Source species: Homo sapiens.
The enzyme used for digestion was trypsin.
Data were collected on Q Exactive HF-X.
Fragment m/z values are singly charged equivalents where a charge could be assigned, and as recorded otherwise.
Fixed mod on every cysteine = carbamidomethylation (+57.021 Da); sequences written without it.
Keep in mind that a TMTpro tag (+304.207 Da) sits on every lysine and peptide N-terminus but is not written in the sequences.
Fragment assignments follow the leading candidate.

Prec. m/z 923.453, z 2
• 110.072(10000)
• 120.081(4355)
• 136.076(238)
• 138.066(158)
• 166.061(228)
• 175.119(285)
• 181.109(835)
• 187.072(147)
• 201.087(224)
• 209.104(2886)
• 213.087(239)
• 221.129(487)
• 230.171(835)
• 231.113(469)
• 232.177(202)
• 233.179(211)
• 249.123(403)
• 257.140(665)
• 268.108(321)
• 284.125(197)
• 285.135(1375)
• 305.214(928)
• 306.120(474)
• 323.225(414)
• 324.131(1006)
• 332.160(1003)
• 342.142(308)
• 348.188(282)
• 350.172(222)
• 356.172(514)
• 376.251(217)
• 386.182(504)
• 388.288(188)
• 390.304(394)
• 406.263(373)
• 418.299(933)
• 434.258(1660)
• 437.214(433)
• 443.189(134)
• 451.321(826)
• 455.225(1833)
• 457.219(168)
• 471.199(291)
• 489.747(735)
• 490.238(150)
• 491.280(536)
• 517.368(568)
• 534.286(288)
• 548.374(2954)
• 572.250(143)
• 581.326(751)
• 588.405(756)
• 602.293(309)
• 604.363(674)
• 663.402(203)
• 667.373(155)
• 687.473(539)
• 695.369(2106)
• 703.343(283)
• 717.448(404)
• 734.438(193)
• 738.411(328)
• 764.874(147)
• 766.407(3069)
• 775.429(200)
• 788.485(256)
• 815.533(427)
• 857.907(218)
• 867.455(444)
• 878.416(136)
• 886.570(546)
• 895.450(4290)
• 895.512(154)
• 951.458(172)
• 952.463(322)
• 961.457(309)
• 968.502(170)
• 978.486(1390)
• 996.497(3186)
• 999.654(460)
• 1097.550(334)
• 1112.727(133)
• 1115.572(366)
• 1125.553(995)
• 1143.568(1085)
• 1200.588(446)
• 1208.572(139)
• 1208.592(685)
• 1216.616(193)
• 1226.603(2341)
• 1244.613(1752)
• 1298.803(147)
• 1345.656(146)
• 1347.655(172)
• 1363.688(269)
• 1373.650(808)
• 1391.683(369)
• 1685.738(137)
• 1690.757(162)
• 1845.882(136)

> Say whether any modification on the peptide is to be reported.
Nope.

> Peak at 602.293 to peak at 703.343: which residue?
gap=101.050; residue=threonine (T); residue mass=101.048

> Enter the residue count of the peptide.
Number of residues: 13.

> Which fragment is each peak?
455.23 is y4; 602.29 is y5; 703.34 is y6; 951.46 is y8; 434.26 is b1; 581.33 is b2; 695.37 is b3; 766.41 is b4; 895.45 is b5; 996.50 is b6; 1143.57 is b7; 1244.61 is b8; 1391.68 is b9; 764.87 is b10++; 857.91 is b12++; 437.21 is y4-H2O; 878.42 is b5-NH3; 978.49 is b6-H2O; 1125.55 is b7-H2O; 1226.60 is b8-H2O; 406.26 is a1; 667.37 is a3; 738.41 is a4; 867.46 is a5; 968.50 is a6; 1115.57 is a7; 1216.62 is a8; 1363.69 is a9; 181.11 is int. HA-CO; 187.07 is int. AD; 201.09 is int. AE; 209.10 is int. HA; 221.13 is int. TF-CO; 231.11 is int. TF-H2O; 249.12 is int. TF; 257.14 is int. FH-CO; 285.14 is int. FH; 324.13 is int. HAD; 332.16 is int. TFT-H2O; 350.17 is int. TFT; 356.17 is int. FHA; 386.18 is int. TFH; 457.22 is int. TFHA; 471.20 is int. FHAD; 110.07 is imm. H; 120.08 is imm. F; 305.21 is intact tag

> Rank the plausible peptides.
- EFNAETFTFHADI, 99%

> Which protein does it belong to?
Albumin (ALB, P02768), residues 525 to 537.

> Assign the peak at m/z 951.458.
m/z 951.458 is y8: the last 8 residues (TFTFHADI), charge 1+.

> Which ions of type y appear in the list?
y4, y5, y6 and y8.

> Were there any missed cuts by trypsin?
The peptide contains none.